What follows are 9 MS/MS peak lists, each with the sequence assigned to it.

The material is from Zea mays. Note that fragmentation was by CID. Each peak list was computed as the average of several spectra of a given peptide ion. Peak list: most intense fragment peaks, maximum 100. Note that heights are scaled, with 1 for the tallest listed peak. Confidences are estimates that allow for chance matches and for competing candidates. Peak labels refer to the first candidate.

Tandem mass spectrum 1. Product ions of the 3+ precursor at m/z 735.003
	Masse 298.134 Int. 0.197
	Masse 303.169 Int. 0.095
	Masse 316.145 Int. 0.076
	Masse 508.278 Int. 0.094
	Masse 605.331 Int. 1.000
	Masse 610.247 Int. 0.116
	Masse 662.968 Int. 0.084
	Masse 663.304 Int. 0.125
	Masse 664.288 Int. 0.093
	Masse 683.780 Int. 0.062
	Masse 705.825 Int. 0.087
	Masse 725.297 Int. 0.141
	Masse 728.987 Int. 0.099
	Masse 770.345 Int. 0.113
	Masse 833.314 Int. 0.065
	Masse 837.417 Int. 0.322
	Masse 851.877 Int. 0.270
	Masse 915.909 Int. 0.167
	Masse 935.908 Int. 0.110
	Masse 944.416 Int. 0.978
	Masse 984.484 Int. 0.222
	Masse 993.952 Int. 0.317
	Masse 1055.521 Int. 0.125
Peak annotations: 508.278 is y(4) | 605.331 is y(5) | 303.169 is y(5)²⁺ | 837.417 is y(7) | 984.484 is y(8) | 1055.521 is y(9) | 705.825 is y(12)²⁺ | 770.345 is y(13)²⁺ | 851.877 is y(14)²⁺ | 915.909 is y(15)²⁺ | 944.416 is y(16)²⁺ | 993.952 is y(17)²⁺ | 662.968 is y(17)³⁺ | 316.145 is b(3) | 664.288 is b(6) | 610.247 is b(11)²⁺ | 683.780 is b(12)²⁺ | 935.908 is y(16)-NH3²⁺ | 298.134 is b(3)-H2O | 725.297 is b(13)-H2O²⁺ | 728.987 is precursor-H2O³⁺ | 663.304 is y(17)³⁺ isotope
Assignment: DTVGQYESHMAFTMPGLYR
Match probability: 99%

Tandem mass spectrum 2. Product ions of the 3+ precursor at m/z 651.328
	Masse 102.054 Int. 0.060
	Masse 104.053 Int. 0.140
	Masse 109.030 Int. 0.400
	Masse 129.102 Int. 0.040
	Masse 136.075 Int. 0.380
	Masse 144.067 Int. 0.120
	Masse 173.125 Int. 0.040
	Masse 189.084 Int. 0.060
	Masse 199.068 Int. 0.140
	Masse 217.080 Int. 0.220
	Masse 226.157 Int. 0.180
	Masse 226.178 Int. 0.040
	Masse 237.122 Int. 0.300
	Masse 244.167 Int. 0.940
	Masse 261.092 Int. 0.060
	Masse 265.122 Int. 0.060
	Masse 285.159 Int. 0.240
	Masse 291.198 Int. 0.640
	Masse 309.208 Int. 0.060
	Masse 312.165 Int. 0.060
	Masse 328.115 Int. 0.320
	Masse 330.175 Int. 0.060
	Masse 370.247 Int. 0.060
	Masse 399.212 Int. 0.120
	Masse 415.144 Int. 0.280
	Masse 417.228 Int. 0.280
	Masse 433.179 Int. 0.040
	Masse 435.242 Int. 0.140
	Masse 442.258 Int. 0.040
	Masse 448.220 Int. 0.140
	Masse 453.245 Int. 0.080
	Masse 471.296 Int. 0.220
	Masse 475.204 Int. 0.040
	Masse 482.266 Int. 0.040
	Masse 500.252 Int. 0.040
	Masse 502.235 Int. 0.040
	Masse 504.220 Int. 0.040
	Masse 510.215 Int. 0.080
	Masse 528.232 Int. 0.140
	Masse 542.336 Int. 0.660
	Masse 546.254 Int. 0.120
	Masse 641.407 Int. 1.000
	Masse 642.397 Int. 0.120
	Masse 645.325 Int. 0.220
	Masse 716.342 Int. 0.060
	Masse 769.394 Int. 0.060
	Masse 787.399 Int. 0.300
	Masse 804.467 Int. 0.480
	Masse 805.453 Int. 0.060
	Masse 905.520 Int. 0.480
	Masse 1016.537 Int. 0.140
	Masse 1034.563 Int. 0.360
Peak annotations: 244.167 is y(2) | 471.296 is y(4) | 542.336 is y(5) | 641.407 is y(6) | 804.467 is y(7) | 905.520 is y(8) | 453.245 is y(8)²⁺ | 1034.563 is y(9) | 217.080 is b(2) | 433.179 is b(4) | 546.254 is b(5) | 645.325 is b(6) | 716.342 is b(7) | 787.399 is b(8) | 129.102 is y(1)-H2O | 226.157 is y(2)-H2O | 1016.537 is y(9)-H2O | 199.068 is b(2)-H2O | 328.115 is b(3)-H2O | 415.144 is b(4)-H2O | 528.232 is b(5)-H2O | 769.394 is b(8)-H2O | 189.084 is a(2) | 237.122 is int(TY-CO) | 261.092 is int(ME) | 265.122 is int(TY) | 285.159 is int(VAN) | 330.175 is int(ESL) | 448.220 is int(YVAN) | 102.054 is imm(E) | 104.053 is imm(M) | 136.075 is imm(Y)
Assignment: DTESLVAAMETYVANIPK
Match probability: 99%

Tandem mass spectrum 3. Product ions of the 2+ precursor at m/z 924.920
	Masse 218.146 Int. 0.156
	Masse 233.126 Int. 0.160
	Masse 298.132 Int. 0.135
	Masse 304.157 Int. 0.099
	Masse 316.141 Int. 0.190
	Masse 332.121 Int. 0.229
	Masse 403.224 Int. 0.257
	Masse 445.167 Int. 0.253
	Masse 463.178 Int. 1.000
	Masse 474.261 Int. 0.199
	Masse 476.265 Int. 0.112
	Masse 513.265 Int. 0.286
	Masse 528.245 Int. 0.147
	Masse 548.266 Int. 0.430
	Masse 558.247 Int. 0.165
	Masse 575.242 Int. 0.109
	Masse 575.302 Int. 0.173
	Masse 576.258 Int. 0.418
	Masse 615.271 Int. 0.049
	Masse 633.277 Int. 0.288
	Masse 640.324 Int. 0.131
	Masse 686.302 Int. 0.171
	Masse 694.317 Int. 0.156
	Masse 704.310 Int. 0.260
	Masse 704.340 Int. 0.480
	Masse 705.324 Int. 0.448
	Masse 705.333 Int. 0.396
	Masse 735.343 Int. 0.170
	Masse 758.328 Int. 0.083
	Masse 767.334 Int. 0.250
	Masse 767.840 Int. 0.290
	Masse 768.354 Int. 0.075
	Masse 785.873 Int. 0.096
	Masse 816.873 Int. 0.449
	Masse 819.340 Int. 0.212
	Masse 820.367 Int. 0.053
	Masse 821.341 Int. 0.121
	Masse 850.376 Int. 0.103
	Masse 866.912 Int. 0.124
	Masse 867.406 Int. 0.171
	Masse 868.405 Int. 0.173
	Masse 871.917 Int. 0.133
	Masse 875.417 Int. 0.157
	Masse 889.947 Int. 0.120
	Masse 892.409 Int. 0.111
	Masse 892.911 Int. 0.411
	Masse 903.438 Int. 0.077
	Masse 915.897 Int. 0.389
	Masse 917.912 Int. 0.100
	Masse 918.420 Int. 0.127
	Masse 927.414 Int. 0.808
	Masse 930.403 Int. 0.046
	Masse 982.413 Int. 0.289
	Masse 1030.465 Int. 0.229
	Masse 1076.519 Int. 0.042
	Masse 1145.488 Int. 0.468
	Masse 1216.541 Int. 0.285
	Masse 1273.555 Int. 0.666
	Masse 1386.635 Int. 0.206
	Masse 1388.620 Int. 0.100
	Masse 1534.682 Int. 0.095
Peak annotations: 304.157 is y(2) | 403.224 is y(3) | 474.261 is y(4) | 575.302 is y(5) | 704.340 is y(6) | 867.406 is y(7) | 1030.465 is y(8) | 1216.541 is y(10) | 1273.555 is y(11) | 1386.635 is y(12) | 767.334 is y(13)²⁺ | 816.873 is y(14)²⁺ | 316.141 is b(3) | 463.178 is b(4) | 576.258 is b(5) | 633.277 is b(6) | 704.310 is b(7) | 819.340 is b(8) | 982.413 is b(9) | 1145.488 is b(10) | 850.376 is y(7)-NH3 | 735.343 is y(13)-CH4SO²⁺ | 758.328 is y(13)-H2O²⁺ | 298.132 is b(3)-H2O | 445.167 is b(4)-H2O | 558.247 is b(5)-H2O | 615.271 is b(6)-H2O | 640.324 is b(7)-CH4SO | 686.302 is b(7)-H2O | 548.266 is a(5) | 892.911 is precursor-CH4SO²⁺ | 915.897 is precursor-H2O²⁺ | 705.333 is y(6) isotope | 767.840 is y(13)²⁺ isotope | 768.354 is y(13)²⁺ 2nd isotope | 868.405 is y(7) isotope
Assignment: DTVM[+15.9949]LGADYYETAVER
Match probability: 99%

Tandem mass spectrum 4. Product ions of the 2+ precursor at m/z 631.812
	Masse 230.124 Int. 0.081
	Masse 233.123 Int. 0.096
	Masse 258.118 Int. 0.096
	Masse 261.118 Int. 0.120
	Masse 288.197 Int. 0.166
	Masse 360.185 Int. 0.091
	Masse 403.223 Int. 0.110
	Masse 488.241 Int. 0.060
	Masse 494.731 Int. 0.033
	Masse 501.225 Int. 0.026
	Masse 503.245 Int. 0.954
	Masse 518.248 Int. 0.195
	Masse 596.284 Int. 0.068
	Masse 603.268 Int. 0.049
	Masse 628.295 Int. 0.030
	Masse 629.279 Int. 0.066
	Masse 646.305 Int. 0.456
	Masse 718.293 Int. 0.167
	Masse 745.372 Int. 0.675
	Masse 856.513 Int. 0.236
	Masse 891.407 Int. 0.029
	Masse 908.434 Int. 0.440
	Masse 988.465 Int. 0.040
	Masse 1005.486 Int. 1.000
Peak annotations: 288.197 is y(2) | 403.223 is y(3) | 646.305 is y(5) | 908.434 is y(7) | 1005.486 is y(8) | 503.245 is y(8)²⁺ | 596.284 is y(9)²⁺ | 258.118 is b(2) | 501.225 is y(4)-NH3 | 628.295 is y(5)-H2O | 629.279 is y(5)-NH3 | 891.407 is y(7)-NH3 | 988.465 is y(8)-NH3 | 494.731 is y(8)-NH3²⁺ | 230.124 is a(2) | 233.123 is int(PY-CO) | 261.118 is int(PY) | 360.185 is int(PYV) | 488.241 is int(PYVQ) | 603.268 is int(PYVQN[+0.9840]) | 718.293 is int(PYVQN[+0.9840]D)
Assignment: AWPYVQN[+0.9840]DLR
Match probability: 99%

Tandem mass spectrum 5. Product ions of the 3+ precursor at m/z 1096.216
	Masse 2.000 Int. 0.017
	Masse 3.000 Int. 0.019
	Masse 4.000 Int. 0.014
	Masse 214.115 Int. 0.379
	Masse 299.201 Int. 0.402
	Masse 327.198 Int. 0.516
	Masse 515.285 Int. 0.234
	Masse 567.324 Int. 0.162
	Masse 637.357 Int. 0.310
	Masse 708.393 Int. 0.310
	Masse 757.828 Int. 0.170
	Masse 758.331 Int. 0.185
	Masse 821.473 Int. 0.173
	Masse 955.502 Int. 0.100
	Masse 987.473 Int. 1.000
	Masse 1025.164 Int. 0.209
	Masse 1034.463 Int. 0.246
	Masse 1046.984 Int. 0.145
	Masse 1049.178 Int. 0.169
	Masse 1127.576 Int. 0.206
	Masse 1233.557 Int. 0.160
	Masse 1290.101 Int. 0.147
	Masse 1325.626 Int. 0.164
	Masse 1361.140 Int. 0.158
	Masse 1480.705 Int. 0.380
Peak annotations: 515.285 is y(5) | 1034.463 is y(9) | 757.828 is y(13)²⁺ | 1046.984 is y(19)²⁺ | 1233.557 is y(22)²⁺ | 1290.101 is y(23)²⁺ | 1325.626 is y(24)²⁺ | 1361.140 is y(25)²⁺ | 1480.705 is y(28)²⁺ | 1025.164 is y(29)³⁺ | 214.115 is b(3) | 327.198 is b(4) | 637.357 is b(8) | 708.393 is b(9) | 821.473 is b(10) | 955.502 is b(20)²⁺ | 299.201 is a(4) | 758.331 is y(13)²⁺ isotope
Assignment: AAALPAAAALEMLHAASLVHDDLPC[+57.0215]FDAAPTR
Match probability: 90%

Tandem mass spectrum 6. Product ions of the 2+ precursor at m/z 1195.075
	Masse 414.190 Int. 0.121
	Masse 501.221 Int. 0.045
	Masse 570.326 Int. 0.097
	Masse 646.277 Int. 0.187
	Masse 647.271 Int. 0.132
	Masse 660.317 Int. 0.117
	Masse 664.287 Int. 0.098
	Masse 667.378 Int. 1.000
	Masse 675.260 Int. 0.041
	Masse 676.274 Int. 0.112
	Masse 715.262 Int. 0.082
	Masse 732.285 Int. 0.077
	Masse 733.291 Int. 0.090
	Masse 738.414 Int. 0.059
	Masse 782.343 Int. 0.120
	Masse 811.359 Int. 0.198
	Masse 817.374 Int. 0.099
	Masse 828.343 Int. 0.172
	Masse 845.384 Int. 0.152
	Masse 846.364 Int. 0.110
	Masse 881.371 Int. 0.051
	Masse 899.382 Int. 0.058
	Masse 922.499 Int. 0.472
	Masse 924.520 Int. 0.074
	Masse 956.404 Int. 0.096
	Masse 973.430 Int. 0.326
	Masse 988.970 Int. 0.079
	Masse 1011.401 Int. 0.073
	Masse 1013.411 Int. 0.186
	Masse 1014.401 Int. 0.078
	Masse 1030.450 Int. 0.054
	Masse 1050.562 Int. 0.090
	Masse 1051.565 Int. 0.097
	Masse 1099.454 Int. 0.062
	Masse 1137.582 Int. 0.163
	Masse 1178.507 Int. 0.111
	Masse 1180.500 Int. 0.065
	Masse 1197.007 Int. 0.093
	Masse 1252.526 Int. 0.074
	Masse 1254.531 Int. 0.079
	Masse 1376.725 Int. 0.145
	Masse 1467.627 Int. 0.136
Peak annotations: 570.326 is y(5) | 667.378 is y(6) | 738.414 is y(7) | 922.499 is y(9) | 1050.562 is y(11) | 1137.582 is y(12) | 1376.725 is y(15) | 414.190 is b(4) | 501.221 is b(5) | 664.287 is b(6) | 811.359 is b(7) | 1013.411 is b(9) | 1252.526 is b(12) | 1467.627 is b(15) | 646.277 is b(6)-H2O | 647.271 is b(6)-NH3 | 881.371 is b(8)-NH3 | 1014.401 is b(9) isotope | 1051.565 is y(11) isotope
Assignment: DAQVSYFSDPAASGAPSAPPAQVR
Match probability: 90%

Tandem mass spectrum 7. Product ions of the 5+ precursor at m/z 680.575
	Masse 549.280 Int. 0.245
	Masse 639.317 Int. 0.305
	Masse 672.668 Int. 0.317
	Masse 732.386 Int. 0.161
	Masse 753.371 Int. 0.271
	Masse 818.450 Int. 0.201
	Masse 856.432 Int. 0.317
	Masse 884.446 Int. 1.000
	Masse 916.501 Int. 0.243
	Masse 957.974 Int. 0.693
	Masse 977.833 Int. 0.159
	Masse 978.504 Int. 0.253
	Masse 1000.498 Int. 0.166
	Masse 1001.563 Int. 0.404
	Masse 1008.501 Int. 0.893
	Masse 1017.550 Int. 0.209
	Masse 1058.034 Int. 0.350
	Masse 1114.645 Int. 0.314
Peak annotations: 549.280 is y(5) | 753.371 is y(7) | 884.446 is y(16)²⁺ | 957.974 is y(17)²⁺ | 1008.501 is y(18)²⁺ | 672.668 is y(18)³⁺ | 1058.034 is y(19)²⁺ | 977.833 is y(27)³⁺ | 1114.645 is b(11)
Assignment: AVALLPEHALVGLVTFGTQVHLHELGFSDLSK
Match probability: 90%

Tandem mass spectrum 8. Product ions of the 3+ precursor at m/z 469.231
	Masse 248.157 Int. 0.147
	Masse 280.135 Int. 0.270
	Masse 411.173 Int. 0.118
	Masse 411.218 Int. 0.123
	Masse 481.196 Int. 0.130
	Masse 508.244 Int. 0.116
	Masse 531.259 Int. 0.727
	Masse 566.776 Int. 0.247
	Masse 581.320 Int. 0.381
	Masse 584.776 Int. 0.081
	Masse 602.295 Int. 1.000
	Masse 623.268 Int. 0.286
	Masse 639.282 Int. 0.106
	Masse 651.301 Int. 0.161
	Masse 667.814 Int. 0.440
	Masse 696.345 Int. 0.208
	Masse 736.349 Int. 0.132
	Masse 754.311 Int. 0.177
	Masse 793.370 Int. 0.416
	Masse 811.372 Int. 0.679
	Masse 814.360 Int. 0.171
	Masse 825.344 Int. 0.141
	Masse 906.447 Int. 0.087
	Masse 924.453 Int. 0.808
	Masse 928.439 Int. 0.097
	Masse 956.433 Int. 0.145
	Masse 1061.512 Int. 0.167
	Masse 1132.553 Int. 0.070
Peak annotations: 248.157 is y(2) | 411.218 is y(3) | 581.320 is y(5) | 696.345 is y(6) | 811.372 is y(7) | 924.453 is y(8) | 1061.512 is y(9) | 531.259 is y(9)²⁺ | 1132.553 is y(10) | 566.776 is y(10)²⁺ | 602.295 is y(11)²⁺ | 667.814 is y(12)²⁺ | 825.344 is b(8) | 906.447 is y(8)-H2O | 280.135 is int(AAH) | 411.173 is int(MAAH) | 481.196 is int(HLDD)
Assignment: AMAAHLDDLGYTK
Match probability: 99%

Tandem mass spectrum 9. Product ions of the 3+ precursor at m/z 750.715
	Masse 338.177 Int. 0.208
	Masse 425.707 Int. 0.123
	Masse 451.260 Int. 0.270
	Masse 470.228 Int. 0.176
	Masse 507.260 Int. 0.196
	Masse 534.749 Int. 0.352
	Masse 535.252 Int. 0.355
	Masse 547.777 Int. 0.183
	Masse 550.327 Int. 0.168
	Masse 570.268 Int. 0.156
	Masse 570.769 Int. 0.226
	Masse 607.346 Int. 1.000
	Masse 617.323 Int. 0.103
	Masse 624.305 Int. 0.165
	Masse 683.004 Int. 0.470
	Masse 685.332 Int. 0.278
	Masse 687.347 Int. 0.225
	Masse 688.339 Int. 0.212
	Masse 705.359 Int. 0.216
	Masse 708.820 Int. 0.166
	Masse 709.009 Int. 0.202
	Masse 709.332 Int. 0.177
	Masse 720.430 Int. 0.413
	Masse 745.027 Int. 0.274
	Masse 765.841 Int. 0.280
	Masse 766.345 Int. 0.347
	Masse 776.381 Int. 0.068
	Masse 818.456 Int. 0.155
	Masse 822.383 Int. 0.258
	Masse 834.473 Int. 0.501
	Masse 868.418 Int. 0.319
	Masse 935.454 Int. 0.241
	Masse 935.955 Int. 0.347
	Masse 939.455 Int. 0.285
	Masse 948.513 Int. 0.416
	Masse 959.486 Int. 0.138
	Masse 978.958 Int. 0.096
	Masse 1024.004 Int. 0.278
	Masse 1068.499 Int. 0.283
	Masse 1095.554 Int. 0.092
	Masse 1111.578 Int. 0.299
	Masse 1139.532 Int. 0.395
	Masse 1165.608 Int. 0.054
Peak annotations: 338.177 is y(2) | 451.260 is y(3) | 550.327 is y(4) | 607.346 is y(5) | 720.430 is y(6) | 834.473 is y(7) | 948.513 is y(8) | 1111.578 is y(9) | 507.260 is b(5) | 705.359 is b(7) | 868.418 is b(8) | 939.455 is b(9) | 470.228 is b(9)²⁺ | 1068.499 is b(10) | 534.749 is b(10)²⁺ | 1139.532 is b(11) | 570.268 is b(11)²⁺ | 708.820 is b(13)²⁺ | 765.841 is b(14)²⁺ | 822.383 is b(15)²⁺ | 547.777 is y(9)-NH3²⁺ | 687.347 is b(7)-H2O | 425.707 is b(8)-H2O²⁺ | 745.027 is precursor-NH3³⁺ | 535.252 is b(10)²⁺ isotope | 709.332 is b(13)²⁺ isotope | 766.345 is b(14)²⁺ isotope
Assignment: AIHANPTYAEAYNNLGVLYR
Match probability: 99%